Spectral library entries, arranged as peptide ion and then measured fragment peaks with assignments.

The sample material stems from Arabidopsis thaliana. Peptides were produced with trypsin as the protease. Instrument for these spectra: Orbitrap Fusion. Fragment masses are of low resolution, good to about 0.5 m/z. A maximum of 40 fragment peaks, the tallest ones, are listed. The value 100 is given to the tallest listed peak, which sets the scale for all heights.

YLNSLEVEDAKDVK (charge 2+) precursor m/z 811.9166
129.1 30 y1-H2O
136.1 34
147.1 37 y1
175.1 17
210.0 22
244.3 30
246.2 32 y2
249.2 42 a2
267.2 20
277.1 29 b2
301.3 17
341.3 18
383.2 17
560.3 21 y5
573.4 17 b5-H2O or y10^2
616.8 18 y11^2
658.5 19
673.9 66 y12^2
740.7 30
747.6 62
771.3 28
776.4 30
793.6 53
794.5 81
802.6 72 p-H2O^2
803.5 100
804.4 34 y7
806.3 35
903.5 27 y8
904.5 18 y8 isotope
925.7 23
973.6 23
1004.9 19
1032.5 56 y9
1033.6 34 y9 isotope
1145.7 18 y10
1146.8 17
1329.3 18
1346.8 24 y12
1378.8 20
P(correct): 0.99

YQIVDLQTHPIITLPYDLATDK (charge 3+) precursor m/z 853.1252
136.2 36 imm(Y)
147.2 5 y1
181.1 20
185.3 5
215.2 5
227.2 5
275.2 9 b2-NH3
292.2 60 b2
293.2 9
405.3 11 b3
547.4 7 y5
752.9 9 b13-H2O^2
753.6 5
776.5 6
793.1 9
799.3 7
835.7 7
841.6 8
844.6 15
847.6 8
905.6 6
914.4 7
922.5 17 y8
923.5 8 y8 isotope
970.0 9 y17^2
970.7 9
1018.8 6
1027.9 30 y18^2
1028.8 12
1035.8 5 y9
1077.3 57 y19^2
1078.3 34
1124.9 5 y20-H2O^2
1133.9 100 y20^2
1134.8 42
1136.8 6 y10
1189.0 7
1189.9 10
1459.9 10 y13
1460.9 8 y13 isotope
P(correct): 0.99